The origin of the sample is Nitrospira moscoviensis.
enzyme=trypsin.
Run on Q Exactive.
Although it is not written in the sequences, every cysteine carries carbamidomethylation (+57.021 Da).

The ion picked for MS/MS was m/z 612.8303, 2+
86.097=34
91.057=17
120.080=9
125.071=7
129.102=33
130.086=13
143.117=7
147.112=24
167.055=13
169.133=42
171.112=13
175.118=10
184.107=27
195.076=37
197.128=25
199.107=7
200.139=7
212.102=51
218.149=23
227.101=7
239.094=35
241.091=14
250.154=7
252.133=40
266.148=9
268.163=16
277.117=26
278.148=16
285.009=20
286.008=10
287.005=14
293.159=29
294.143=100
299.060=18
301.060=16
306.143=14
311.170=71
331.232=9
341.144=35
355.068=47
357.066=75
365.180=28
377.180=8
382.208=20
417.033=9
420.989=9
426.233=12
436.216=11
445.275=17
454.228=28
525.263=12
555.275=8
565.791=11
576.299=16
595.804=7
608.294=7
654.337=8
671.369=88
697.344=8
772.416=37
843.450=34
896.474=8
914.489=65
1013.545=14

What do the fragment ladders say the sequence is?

The precursor, m/z 612.8303 with charge state 2+, has neutral mass 1223.646 Da.

y-ion series, C-terminus onward, starting at 19.018 (water plus a proton):
y1 147.112: +128.094 = K
y2 218.149: +71.037 = A
y3 331.232: +113.083 = L/I
y4 445.275: +114.043 = N
y6 671.369: +226.094 = a mass that would fit E + P
y7 772.416: +101.047 = T
y8 843.450: +71.034 = A
y9 914.489: +71.039 = A
Going from the last y ion to the whole peptide (MH+): 310.16 = an open gap

b series read N-terminus first; origin at a proton (1.007):
b2 212.102: +211.095 = a mass that would fit N + P
b3 311.170: +99.068 = V
b4 382.208: +71.038 = A

Putting the steps together: {211.095}VAAT{226.094}NLAK. This is not a full sequence. Any L could be I.

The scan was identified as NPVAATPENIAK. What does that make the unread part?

211.095 = NP (calculated 211.096)
226.094 = PE (calculated 226.095)
Peptide mass: 1223.651 Da (calculated).

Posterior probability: 0.99
Peaks accounted for: imm(L/I) 86.10; y1-H2O 129.10; y1-NH3 130.09; VA-CO internal 143.12; y1 147.11; PV-CO internal 169.13; VA internal 171.11; a2 184.11; b2-NH3 195.08; PV internal 197.13; TP internal 199.11; y2-H2O 200.14; b2 212.10; y2 218.15; PE internal 227.10; PVA internal 268.16; b3-H2O 293.16; b3-NH3 294.14; b3 311.17; y3 331.23; PEN internal 341.14; b4-NH3 365.18; b4 382.21; b5-NH3 436.22; y4 445.28; PENI internal 454.23; PENIA internal 525.26; y6-NH3 654.34; y6 671.37; y7 772.42; y8 843.45; y9-H2O 896.47; y9 914.49